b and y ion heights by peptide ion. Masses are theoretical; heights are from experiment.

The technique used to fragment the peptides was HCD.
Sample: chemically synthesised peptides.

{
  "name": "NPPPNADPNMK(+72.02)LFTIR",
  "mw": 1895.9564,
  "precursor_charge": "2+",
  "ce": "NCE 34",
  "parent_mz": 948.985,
  "productMz": [175.12,212.10,288.20,309.16,389.25,406.21,536.32,596.33,649.40,706.32,794.91,843.44,849.52,891.96,980.56,1094.60,1191.66,1306.68,1377.72,1491.76,1588.82,1685.87],
  "relInt": [16,14,4,15,6,2,5,2,5,2,8,54,3,9,4,3,100,13,7,5,23,23],
  "label": ["y1","b2","y2","b3","y3","b4","y4","y9^2","y5","b7","y13^2","y14^2","y6","y15^2","y7","y8","y9","y10","y11","y12","y13","y14"]
}

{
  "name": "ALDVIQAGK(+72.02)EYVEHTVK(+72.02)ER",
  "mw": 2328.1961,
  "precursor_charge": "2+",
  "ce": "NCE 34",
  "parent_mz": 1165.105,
  "productMz": [175.12,185.13,300.16,304.16,399.22,504.28,512.31,603.35,640.37,704.39,711.40,781.40,809.91,841.45,845.43,909.46,966.00,970.50,1069.56,1232.63,1361.67,1561.79,1618.81,1689.84,1817.90,1930.99],
  "relInt": [27,17,100,7,65,24,13,9,7,20,7,2,4,33,5,4,6,28,17,37,33,9,50,39,21,11],
  "label": ["y1","b2","b3","y2","b4","y3","b5","y4","b6","y5","b7","y11^2","y12^2","y6","y13^2","y14^2","y15^2","y7","y8","y9","y10","y11","y12","y13","y14","y15"]
}

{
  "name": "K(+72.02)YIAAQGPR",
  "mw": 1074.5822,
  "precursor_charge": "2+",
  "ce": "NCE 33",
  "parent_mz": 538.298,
  "productMz": [175.12,272.17,329.19,364.19,438.24,457.25,477.27,528.29,548.31,599.33,712.41,804.43,875.47],
  "relInt": [11,6,7,23,3,9,12,19,2,64,100,1,39],
  "label": ["y1","y2","y3","b2","y8^2","y4","b3","y5","b4","y6","y7","b7","y8"]
}

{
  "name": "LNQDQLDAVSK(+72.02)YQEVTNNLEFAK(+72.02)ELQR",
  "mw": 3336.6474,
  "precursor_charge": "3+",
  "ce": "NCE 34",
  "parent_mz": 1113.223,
  "productMz": [175.12,228.13,303.18,356.19,416.26,545.30,599.28,745.42,816.46,963.53,997.49,1092.57,1205.65,1319.70,1433.74,1534.79],
  "relInt": [100,78,21,17,45,70,20,67,61,91,17,100,53,50,34,45],
  "label": ["y1","b2","y2","b3","y3","y4","b5","y5","y6","y7","b9","y8","y9","y10","y11","y12"]
}

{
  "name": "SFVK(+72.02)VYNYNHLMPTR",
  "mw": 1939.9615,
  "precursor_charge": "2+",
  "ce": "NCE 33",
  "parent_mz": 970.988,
  "productMz": [175.12,235.11,276.17,334.18,373.22,504.26,534.29,573.28,617.34,633.36,654.81,704.35,754.40,796.42,804.40,853.94,868.45,910.47,927.47,1031.51,1073.53,1145.55,1308.62,1324.63,1407.68,1437.72,1568.76,1607.80,1706.87],
  "relInt": [9,39,2,16,41,26,23,2,12,7,5,4,17,2,6,2,18,2,2,20,3,41,100,5,55,5,4,24,5],
  "label": ["y1","b2","y2","b3","y3","y4","b4","y9^2","y5","b5","y10^2","y11^2","y6","b6","y12^2","y13^2","y7","b7","y14^2","y8","b8","y9","y10","b10","y11","b11","b12","y12","y13"]
}

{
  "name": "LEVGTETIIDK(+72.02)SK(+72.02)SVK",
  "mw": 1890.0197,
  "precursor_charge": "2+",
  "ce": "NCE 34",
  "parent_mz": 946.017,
  "productMz": [147.11,243.13,246.18,333.21,342.20,399.22,533.33,620.36,820.48,935.50,1048.59,1161.67,1262.72,1391.76,1492.81,1549.83,1648.90],
  "relInt": [34,100,17,21,8,7,23,30,44,53,84,36,51,21,10,19,8],
  "label": ["y1","b2","y2","y3","b3","b4","y4","y5","y6","y7","y8","y9","y10","y11","y12","y13","y14"]
}

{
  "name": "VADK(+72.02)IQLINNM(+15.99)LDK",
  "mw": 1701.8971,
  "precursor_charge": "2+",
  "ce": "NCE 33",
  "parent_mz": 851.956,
  "productMz": [147.11,171.11,262.14,286.14,375.22,486.26,522.26,599.34,636.30,709.39,727.40,750.35,840.48,863.43,953.57,976.51,1104.57,1217.66,1417.77,1532.80],
  "relInt": [12,29,18,19,13,93,20,27,27,3,13,79,13,76,2,66,100,59,6,5],
  "label": ["y1","b2","y2","b3","y3","b4","y4","b5","y5","y11^2","b6","y6","b7","y7","b8","y8","y9","y10","y11","y12"]
}

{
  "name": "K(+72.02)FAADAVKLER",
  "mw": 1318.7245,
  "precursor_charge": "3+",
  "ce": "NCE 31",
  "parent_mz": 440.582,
  "productMz": [175.12,209.13,273.17,304.16,322.71,348.19,358.23,415.74,417.25,419.23,451.26,486.78,490.27,545.34,560.31,605.29,644.41,676.33,715.45,775.40,830.47,901.51,972.55,1016.58],
  "relInt": [22,1,13,9,6,10,22,20,36,13,30,100,4,51,50,7,18,6,15,1,17,16,2,1],
  "label": ["y1","y3^2","y4^2","y2","y5^2","b2","y6^2","y7^2","y3","b3","y8^2","y9^2","b4","y4","y10^2","b5","y5","b6","y6","b7","y7","y8","y9","b9"]
}

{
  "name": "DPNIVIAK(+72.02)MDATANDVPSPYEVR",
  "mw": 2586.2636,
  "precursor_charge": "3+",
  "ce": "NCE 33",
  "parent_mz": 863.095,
  "productMz": [175.12,213.09,274.19,327.13,332.18,403.23,424.22,440.21,462.26,473.75,539.28,566.29,652.37,663.35,723.40,750.38,847.43,923.52,946.50,1054.56,1061.53,1169.59,1175.57,1240.62,1246.61,1347.65,1418.69,1533.72],
  "relInt": [5,3,8,14,5,2,5,18,1,1,18,2,10,12,10,6,100,9,12,4,6,1,9,1,5,2,1,1],
  "label": ["y1","b2","y2","b3","y5^2","y3","y7^2","b4","b8^2","y8^2","b5","y4","b6","y5","b7","y6","y7","b8","y8","b9","y9","b10","y10","b11","y11","y12","y13","y14"]
}

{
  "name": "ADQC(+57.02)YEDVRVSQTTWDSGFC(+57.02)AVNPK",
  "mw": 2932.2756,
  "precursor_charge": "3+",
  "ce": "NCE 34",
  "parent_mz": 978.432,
  "productMz": [147.11,187.07,244.17,315.13,358.21,457.28,475.16,528.31,638.22,688.34,835.41,892.43,1026.50,1084.02,1094.49,1137.46,1230.07,1280.57,1381.62,1451.62,1482.67],
  "relInt": [22,24,100,33,67,15,16,18,9,20,9,17,7,8,43,16,11,24,10,12,7],
  "label": ["y1","b2","y2","b3","y3","y4","b4","y5","b5","y6","y7","y8","y18^2","y19^2","y10","b9","y21^2","y11","y12","b12","y13"]
}

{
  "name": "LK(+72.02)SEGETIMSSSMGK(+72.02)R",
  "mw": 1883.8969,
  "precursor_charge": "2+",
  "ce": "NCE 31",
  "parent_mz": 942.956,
  "productMz": [175.12,314.21,375.24,401.24,432.26,478.22,530.28,563.30,587.30,650.33,678.32,716.35,737.36,817.39,824.39,930.48,955.43,1068.52,1169.57,1298.61,1355.63,1484.67,1510.68,1571.70],
  "relInt": [24,100,4,35,24,1,6,10,3,17,2,5,27,4,54,6,77,34,35,8,35,19,1,65],
  "label": ["y1","b2","y2","b3","y3","y8^2","b4","y4","b5","y5","y12^2","b6","y6","b7","y7","b8","y8","y9","y10","y11","y12","y13","b14","y14"]
}

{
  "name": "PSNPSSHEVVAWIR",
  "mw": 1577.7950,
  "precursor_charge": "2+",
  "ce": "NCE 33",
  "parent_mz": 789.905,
  "productMz": [175.12,185.09,288.20,299.14,396.19,468.21,474.28,483.22,505.28,517.75,545.32,548.80,570.25,592.31,640.84,644.39,697.86,702.85,707.31,741.38,743.46,836.35,872.50,935.42,1009.56,1034.49,1096.59,1183.62,1280.67,1291.61,1394.72,1404.69,1481.75],
  "relInt": [24,16,8,30,5,1,13,3,12,1,24,8,2,7,78,26,25,2,6,18,31,8,43,6,46,5,38,30,100,3,7,2,6],
  "label": ["y1","b2","y2","b3","b4","b9^2","y3","b5","y8^2","b10^2","y4","y9^2","b6","y10^2","y11^2","y5","y12^2","b13^2","b7","y13^2","y6","b8","y7","b9","y8","b10","y9","y10","y11","b12","y12","b13","y13"]
}

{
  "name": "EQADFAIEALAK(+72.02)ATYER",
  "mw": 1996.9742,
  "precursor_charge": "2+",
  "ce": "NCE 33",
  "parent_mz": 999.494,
  "productMz": [175.12,258.11,304.16,329.15,444.17,467.22,568.27,591.24,639.31,662.28,775.36,839.43,904.40,910.46,975.44,1023.55,1094.58,1223.63,1336.71,1407.75,1554.82,1669.84,1740.88],
  "relInt": [26,17,5,8,4,12,14,5,25,10,5,26,2,49,3,39,50,100,59,51,19,9,11],
  "label": ["y1","b2","y2","b3","b4","y3","y4","b5","y5","b6","b7","y6","b8","y7","b9","y8","y9","y10","y11","y12","y13","y14","y15"]
}